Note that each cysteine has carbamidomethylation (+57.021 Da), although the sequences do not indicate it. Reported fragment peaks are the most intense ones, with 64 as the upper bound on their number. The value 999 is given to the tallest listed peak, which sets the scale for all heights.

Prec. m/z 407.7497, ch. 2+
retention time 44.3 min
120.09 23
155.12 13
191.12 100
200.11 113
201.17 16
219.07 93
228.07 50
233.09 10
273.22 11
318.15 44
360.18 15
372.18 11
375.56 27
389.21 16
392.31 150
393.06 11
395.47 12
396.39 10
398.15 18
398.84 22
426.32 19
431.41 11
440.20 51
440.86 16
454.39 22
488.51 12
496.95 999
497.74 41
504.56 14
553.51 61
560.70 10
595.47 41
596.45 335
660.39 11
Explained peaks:
y6: 596.45
b2: 219.07
b3: 318.15
a2: 191.12
precursor-H2O++: 398.84
imm. F: 120.09
Shortlist:
  AFVASAIK[+8.0142]: 99%
Formula: C32[13C]6H63N7[15N]2O10
Monoisotopic mass: 813.4840 Da
Mass error: +1.1 ppm
Matched intensity: 26%
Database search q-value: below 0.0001
Species: Staphylococcus aureus
Residues the ladder does not order: A1-F2, A4-K8

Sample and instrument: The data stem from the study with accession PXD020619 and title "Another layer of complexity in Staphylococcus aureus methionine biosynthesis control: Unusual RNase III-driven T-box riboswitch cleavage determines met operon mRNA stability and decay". Sample organism: Staphylococcus aureus subsp. aureus str. Newman. Proteins were cut into peptides with trypsin. MS/MS fragmentation: CID. Expect fragment mass errors of up to 0.5 m/z.